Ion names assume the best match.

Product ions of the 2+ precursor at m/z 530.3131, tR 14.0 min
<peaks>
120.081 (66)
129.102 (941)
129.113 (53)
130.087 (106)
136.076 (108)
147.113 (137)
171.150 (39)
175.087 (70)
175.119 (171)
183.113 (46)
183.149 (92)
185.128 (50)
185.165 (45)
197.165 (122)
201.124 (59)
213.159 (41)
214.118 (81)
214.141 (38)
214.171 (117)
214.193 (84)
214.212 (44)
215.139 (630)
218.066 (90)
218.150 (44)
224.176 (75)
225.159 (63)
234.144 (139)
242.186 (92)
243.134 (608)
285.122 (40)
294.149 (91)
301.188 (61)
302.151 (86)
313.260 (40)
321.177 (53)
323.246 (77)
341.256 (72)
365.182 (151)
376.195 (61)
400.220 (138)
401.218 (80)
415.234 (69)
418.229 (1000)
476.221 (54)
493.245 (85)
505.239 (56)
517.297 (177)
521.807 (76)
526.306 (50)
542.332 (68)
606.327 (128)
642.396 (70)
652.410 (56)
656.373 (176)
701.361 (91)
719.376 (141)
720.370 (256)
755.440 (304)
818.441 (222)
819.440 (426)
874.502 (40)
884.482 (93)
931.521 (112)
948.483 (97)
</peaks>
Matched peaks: 147.11 y1 | 234.14 y2 | 321.18 y3 | 418.23 y4 | 517.30 y5 | 719.38 y6 | 818.44 y7 | 931.52 y8 | 242.19 b2 | 341.26 b3 | 642.40 b5 | 129.10 y1-H2O | 130.09 y1-NH3 | 400.22 y4-H2O | 701.36 y6-H2O | 224.18 b2-H2O | 225.16 b2-NH3 | 323.25 b3-H2O | 526.31 b4-NH3 | 214.19 a2 | 313.26 a3 | 521.81 parent-NH3++ | 401.22 internal VW[+15.9949]V | 415.23 internal LVW[+15.9949]
Top candidate: KLVW[+15.9949]VPSSK
Estimated confidence: fairly confident
Elemental formula: C50H82N12O13
Mass error: -0.7 ppm
Explained intensity: 45%
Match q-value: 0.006
Protein: Myosin-9 (Myh9, Q8VDD5)

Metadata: Organism of origin: Mus musculus. Sample details: material: bone marrow-derived macrophages; genotype: wild type; treatment: LPS plus ATP; dose: LPS 500 ng/mL, ATP 5 mM; extract: anti-ASC immunoprecipitation. Peptides were produced with trypsin as the protease. The measurements used Q Exactive HF as the mass spectrometer and HCD for fragmentation.